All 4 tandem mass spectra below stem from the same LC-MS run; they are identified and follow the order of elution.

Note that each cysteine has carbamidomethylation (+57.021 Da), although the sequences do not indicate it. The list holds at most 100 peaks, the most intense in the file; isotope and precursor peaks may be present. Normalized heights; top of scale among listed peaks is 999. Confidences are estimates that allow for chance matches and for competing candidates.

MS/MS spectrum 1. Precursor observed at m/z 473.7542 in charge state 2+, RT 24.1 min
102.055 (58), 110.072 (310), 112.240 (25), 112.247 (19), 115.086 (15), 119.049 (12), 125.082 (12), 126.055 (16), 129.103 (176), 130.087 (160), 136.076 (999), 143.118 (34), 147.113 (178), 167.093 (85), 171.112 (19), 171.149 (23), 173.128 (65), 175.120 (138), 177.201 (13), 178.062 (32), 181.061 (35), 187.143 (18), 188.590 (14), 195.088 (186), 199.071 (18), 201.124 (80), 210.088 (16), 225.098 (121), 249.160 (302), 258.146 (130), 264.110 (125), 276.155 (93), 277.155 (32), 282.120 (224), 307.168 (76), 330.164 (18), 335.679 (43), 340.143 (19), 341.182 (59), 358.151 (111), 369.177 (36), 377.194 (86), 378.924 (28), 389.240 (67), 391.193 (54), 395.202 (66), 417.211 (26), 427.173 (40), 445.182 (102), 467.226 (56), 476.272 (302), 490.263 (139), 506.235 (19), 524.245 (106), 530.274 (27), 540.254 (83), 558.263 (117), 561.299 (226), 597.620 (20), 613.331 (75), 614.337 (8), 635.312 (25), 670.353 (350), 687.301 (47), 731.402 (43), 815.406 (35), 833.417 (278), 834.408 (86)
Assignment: IYGHSLEK
Probability correct: 99%
Chemical formula: C43H67N11O13; Matched intensity: 78%
Fragment matches: immonium E = 102.06 | immonium H = 110.07 | y1-H2O = 129.10 | y1-NH3 = 130.09 | immonium Y = 136.08 | y1 = 147.11 | internal GH-CO = 167.09 | internal SL-CO = 173.13 | internal GH = 195.09 | internal SL = 201.12 | internal HS = 225.10 | a2 = 249.16 | y2-H2O = 258.15 | internal GHS-H2O = 264.11 | y2 = 276.16 | y2 isotope = 277.16 | internal GHS = 282.12 | y5++ = 307.17 | internal SLE = 330.16 | y6++ = 335.68 | internal YGH = 358.15 | y3 = 389.24 | internal GHSL = 395.20 | y7++ = 417.21 | internal YGHS = 445.18 | internal HSLE = 467.23 | y4 = 476.27 | a5 = 530.27 | b5-H2O = 540.25 | b5 = 558.26 | y5 = 613.33 | y5 isotope = 614.34 | y6 = 670.35 | y7-H2O = 815.41 | y7 = 833.42

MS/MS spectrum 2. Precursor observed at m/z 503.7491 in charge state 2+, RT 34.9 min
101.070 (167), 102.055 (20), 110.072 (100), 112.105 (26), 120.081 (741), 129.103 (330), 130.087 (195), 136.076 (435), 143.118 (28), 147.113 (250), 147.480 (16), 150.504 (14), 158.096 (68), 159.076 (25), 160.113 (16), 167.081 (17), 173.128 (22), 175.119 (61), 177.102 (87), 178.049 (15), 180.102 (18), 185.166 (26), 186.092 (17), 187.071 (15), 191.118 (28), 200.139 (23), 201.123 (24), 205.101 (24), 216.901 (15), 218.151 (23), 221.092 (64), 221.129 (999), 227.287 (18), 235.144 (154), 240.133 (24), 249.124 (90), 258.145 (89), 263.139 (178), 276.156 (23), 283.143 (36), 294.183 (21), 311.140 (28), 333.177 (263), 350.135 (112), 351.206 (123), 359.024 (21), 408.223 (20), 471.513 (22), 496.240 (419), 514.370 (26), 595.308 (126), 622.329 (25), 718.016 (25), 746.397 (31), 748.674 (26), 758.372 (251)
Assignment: TFYVYGEK
Probability correct: 99%
Chemical formula: C49H67N9O14; Matched intensity: 80%
Fragment matches: immonium E = 102.06 | immonium F = 120.08 | y1-H2O = 129.10 | y1-NH3 = 130.09 | immonium Y = 136.08 | y1 = 147.11 | internal GE-CO = 159.08 | internal GE = 187.07 | internal YG = 221.09 | a2 = 221.13 | internal YV-CO = 235.14 | b2 = 249.12 | y2-H2O = 258.15 | internal YV = 263.14 | y2 = 276.16 | internal FY-CO = 283.14 | internal FY = 311.14 | y3 = 333.18 | internal YGE = 350.14 | y4 = 496.24 | y5 = 595.31 | y6 = 758.37

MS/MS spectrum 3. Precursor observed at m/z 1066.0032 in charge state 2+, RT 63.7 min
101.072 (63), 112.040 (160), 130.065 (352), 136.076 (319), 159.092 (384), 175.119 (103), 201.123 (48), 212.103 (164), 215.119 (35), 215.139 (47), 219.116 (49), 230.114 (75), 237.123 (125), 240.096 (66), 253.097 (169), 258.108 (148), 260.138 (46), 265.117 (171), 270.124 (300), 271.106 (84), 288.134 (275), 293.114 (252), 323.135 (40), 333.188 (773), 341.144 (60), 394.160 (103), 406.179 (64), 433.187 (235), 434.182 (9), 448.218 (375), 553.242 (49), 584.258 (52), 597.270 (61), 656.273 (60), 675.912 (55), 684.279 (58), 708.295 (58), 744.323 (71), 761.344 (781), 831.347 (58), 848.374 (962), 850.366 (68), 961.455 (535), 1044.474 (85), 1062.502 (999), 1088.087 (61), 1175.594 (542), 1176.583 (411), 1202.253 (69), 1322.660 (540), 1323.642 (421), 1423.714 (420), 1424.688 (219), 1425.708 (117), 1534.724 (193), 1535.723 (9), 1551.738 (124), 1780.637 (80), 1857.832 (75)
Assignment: WTYEQTFLTLSPTDDTGR
Probability correct: 99%
Chemical formula: C95H139N23O33; Matched intensity: 75%
Fragment matches: immonium Q = 101.07 | immonium Y = 136.08 | immonium W = 159.09 | y1 = 175.12 | internal LS = 201.12 | internal QT-H2O = 212.10 | internal LT = 215.14 | internal QT = 230.11 | internal TY-CO = 237.12 | internal EQ-H2O = 240.10 | internal EQ = 258.11 | a2 = 260.14 | internal TY = 265.12 | b2-H2O = 270.12 | b2 = 288.13 | internal YE = 293.11 | y3 = 333.19 | internal TYE = 394.16 | b3-H2O = 433.19 | y4 = 448.22 | b5 = 708.30 | y7-NH3 = 744.32 | y7 = 761.34 | y8-NH3 = 831.35 | y8 = 848.37 | y9 = 961.46 | y10 = 1062.50 | y11 = 1175.59 | y12 = 1322.66 | y13 = 1423.71 | y14-NH3 = 1534.72 | y14-NH3 isotope = 1535.72

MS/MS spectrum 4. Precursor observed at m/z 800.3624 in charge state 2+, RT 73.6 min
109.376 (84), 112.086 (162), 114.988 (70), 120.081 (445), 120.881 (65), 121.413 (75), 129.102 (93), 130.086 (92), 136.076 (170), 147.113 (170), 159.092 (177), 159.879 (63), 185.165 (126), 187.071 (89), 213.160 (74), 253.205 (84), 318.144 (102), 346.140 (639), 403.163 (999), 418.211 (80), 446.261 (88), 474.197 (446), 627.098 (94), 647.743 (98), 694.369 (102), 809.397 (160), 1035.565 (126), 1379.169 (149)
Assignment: (-17.03)-QYAGAMWDTFEAVK
Probability correct: 99%
Chemical formula: C74H102N16O22S; Matched intensity: 72%
Fragment matches: immonium F = 120.08 | y1-H2O = 129.10 | y1-NH3 = 130.09 | immonium Y = 136.08 | y1 = 147.11 | immonium W = 159.09 | a3 = 318.14 | b3 = 346.14 | b4 = 403.16 | y4 = 446.26 | b5 = 474.20 | y6 = 694.37 | y7 = 809.40

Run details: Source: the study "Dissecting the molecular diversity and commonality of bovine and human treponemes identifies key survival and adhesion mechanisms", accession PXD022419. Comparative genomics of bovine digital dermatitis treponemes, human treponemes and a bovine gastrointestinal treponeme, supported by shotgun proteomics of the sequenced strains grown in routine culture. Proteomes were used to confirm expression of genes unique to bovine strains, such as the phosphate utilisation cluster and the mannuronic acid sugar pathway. Sample conditions: organism: Treponema pedis; material: cell pellet. Digestion enzyme: trypsin. Spectrometer: Q Exactive.